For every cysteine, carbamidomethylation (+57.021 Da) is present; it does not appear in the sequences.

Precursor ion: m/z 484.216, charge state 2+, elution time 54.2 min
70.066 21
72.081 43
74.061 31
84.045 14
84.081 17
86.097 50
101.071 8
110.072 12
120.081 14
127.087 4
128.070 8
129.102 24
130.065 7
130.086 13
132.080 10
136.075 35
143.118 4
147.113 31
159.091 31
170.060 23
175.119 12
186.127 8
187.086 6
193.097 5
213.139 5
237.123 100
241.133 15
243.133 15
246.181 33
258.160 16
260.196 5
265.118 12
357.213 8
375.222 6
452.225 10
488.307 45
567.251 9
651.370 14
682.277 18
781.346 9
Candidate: WVDDNYR [99%]
Matched intensity: 24%
Measured neutral mass: 966.417 Da
Peak labels: 175.119 [y1], 452.225 [y3], 567.251 [y4], 682.277 [y5], 781.346 [y6], 258.160 [a2], 72.081 [immonium V], 136.075 [immonium Y], 159.091 [immonium W]

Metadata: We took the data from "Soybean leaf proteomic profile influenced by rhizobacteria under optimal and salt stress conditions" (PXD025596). The sample is from Glycine max. Experimental condition: material: leaf; setting: growth chamber, vermiculite; time: 28 days after planting. Enzymatic digestion was performed using trypsin. The instrument was Q Exactive HF.